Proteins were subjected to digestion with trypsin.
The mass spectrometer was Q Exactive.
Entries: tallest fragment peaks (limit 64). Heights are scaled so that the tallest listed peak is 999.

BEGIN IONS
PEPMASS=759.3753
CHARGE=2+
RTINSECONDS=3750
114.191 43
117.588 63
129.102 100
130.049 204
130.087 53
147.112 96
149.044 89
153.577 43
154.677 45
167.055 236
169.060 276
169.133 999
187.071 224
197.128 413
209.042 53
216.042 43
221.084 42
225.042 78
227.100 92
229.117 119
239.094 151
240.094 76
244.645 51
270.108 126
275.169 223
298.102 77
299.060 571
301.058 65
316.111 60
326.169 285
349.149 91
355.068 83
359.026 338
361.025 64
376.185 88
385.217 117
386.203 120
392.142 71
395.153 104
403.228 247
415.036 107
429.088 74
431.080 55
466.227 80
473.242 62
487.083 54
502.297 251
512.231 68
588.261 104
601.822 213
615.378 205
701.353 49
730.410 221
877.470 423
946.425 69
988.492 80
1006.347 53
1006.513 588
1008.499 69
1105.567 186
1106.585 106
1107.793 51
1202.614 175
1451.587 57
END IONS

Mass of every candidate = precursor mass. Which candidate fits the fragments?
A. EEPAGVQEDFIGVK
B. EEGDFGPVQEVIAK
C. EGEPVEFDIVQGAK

C: EGEPVEFDIVQGAK. Matches among the b and y ions: 1 for A, 3 for B and 13 for C.

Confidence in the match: confident, 99%
Ions assigned:
y9	1006.51
y8	877.47
int(EPV)	326.17
b2-H2O	169.06
y5	502.30
y4	403.23
b2	187.07
y3	275.17
y7	730.41
y11(2+)	601.82
y6	615.38
y10	1105.57
y4-NH3	386.20
y4-H2O	385.22
int(PVEFD)	588.26
b4-H2O	395.15
y1-H2O	129.10
y1	147.11
int(VEF)	376.19
y9-H2O	988.49
b3-H2O	298.10
int(EFD)	392.14
b5	512.23
b3	316.11
y1-NH3	130.09